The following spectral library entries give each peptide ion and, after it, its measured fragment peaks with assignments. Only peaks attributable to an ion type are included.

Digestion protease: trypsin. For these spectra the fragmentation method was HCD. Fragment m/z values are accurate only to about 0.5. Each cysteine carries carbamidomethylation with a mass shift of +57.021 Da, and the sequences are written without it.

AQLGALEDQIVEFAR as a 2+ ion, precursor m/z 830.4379
mass:175.13, abundance:20, assignment:y1 / mass:200.06, abundance:100, assignment:b2 / mass:246.25, abundance:27, assignment:y2 / mass:313.16, abundance:30, assignment:b3 / mass:353.37, abundance:20, assignment:b4-17 / mass:393.37, abundance:90, assignment:y3 / mass:413.36, abundance:20, assignment:a5 / mass:423.36, abundance:29, assignment:b5-18 /
mass:522.38, abundance:51, assignment:y4 / mass:621.45, abundance:58, assignment:y5 / mass:622.51, abundance:29, assignment:y5 iso1 / mass:862.75, abundance:47, assignment:y7 / mass:977.70, abundance:38, assignment:y8 / mass:978.63, abundance:26, assignment:y8 iso1 / mass:1106.63, abundance:52, assignment:y9 / mass:1219.86, abundance:83, assignment:y10 /
mass:1221.00, abundance:25, assignment:y10 iso1 / mass:1290.73, abundance:49, assignment:y11 / mass:1347.88, abundance:73, assignment:y12 / mass:1460.95, abundance:27, assignment:y13 / mass:1462.03, abundance:29, assignment:y13 iso1
P(correct): 0.99

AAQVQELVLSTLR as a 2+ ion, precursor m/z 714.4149
mass:143.09, abundance:48, assignment:b2 / mass:175.17, abundance:47, assignment:y1 / mass:243.16, abundance:40, assignment:a3 / mass:271.19, abundance:65, assignment:b3 / mass:389.25, abundance:26, assignment:y3 / mass:498.50, abundance:26, assignment:b5 / mass:589.39, abundance:56, assignment:y5 / mass:627.28, abundance:51, assignment:b6 /
mass:688.58, abundance:48, assignment:y6 / mass:801.72, abundance:78, assignment:y7 / mass:802.58, abundance:45, assignment:y7 iso1 / mass:1058.85, abundance:100, assignment:y9 / mass:1059.71, abundance:79, assignment:y9 iso1 / mass:1157.92, abundance:55, assignment:y10
P(correct): 0.99